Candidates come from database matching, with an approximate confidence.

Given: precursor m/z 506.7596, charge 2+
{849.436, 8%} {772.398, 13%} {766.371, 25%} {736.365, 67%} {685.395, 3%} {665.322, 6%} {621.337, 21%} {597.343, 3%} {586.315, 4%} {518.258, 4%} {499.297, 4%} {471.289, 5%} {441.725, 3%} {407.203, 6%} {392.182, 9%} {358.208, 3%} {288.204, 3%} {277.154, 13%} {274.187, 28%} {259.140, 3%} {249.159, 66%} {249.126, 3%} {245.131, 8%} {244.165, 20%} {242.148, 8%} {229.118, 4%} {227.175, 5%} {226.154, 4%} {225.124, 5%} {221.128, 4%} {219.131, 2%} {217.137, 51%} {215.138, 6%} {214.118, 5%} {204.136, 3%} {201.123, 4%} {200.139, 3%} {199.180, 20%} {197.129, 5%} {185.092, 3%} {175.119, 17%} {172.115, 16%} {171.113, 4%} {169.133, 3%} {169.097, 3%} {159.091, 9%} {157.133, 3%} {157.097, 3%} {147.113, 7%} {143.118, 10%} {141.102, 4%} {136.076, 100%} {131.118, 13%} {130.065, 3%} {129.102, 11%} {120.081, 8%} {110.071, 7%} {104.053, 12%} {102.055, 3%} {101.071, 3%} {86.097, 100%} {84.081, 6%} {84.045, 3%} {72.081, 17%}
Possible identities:
- YLDLTMTR (99%)
Modified residues: none
Formula: C44H73N11O14S
Explained intensity: 53%
Precursor neutral mass: 1011.505 Da
Stretches of unproven order: Y1-L2, L4-T5, M6-T7
Annotation:
86.097,imm L/I
136.076,imm Y
736.365,y6
249.159,a2
621.337,y5
175.119,y1
277.154,b2
104.053,imm M
392.182,b3
215.138,internal LT
407.203,y3
197.129,internal LT-H2O
201.123,internal LD-CO
229.118,internal LD
259.140,b2-H2O

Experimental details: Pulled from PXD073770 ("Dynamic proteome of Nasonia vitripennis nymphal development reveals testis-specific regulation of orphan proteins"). The sample was prepared from Nasonia vitripennis. Digestion protease: trypsin. For these measurements the instrument was Q Exactive HF.